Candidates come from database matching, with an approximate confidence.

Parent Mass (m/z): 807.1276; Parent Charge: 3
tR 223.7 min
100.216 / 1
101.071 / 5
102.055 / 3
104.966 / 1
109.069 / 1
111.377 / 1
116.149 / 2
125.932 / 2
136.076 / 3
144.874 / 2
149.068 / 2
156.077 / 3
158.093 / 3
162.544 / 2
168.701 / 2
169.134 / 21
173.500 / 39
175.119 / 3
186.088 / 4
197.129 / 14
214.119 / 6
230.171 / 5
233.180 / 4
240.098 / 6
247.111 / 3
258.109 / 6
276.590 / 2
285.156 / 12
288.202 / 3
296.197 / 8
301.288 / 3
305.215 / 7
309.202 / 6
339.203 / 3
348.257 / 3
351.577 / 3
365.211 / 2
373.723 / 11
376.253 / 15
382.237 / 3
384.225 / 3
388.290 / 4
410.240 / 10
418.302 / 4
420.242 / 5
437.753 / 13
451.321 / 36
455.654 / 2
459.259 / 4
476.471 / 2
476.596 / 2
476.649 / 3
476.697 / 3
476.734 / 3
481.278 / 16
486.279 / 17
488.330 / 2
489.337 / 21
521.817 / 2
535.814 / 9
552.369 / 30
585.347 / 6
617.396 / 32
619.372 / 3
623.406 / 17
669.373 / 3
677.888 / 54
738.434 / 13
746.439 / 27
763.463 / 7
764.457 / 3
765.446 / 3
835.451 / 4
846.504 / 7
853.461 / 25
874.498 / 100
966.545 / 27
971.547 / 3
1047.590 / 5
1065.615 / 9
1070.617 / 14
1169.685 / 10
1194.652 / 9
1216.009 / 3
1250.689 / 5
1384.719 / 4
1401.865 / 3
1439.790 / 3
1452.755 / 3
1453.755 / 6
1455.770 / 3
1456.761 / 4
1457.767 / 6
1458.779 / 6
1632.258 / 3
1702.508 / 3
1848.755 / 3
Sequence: [+304.2071]-ALQEQPVVNAVIDDATK[+304.2071] (confident, 99%)
Modified residues: a TMTpro tag on the N-terminus and a TMTpro tag on K17 | Elemental formula: C94[13C]14H181N23[15N]4O34 | Error: -0.2 ppm | Neutral mass: 2418.361 Da | Cleavage: one end was not made by the enzyme | Order not fixed by the main ion series: N9-A10
Fragment annotation:
immonium Q	101.071
immonium E	102.055
NA-CO internal	158.093
PV-CO internal	169.134
NA internal	186.088
PV internal	197.129
VN internal	214.119
QE-H2O internal	240.098
QE internal	258.109
VNA internal	285.156
PVV internal	296.197
tag ion	305.215
a1	348.257
b1	376.253
VVNA internal	384.225
PVVN internal	410.240
y1	451.321
PVVNA internal	481.278
b2	489.337
y2	552.369
b3	617.396
y3	623.406
y4	738.434
b4	746.439
y5-H2O	835.451
a5	846.504
y5	853.461
b5	874.498
y6	966.545
b6	971.547
y7	1065.615
b7	1070.617
b8	1169.685
y9	1250.689

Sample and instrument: Biological source: Mus musculus. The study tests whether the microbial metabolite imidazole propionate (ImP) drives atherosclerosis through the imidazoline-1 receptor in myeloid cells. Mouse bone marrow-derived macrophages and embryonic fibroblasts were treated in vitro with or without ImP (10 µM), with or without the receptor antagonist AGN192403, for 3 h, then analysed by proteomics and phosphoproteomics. The digesting enzyme was trypsin. The instrument in this experiment was Orbitrap Fusion; ions were fragmented by HCD.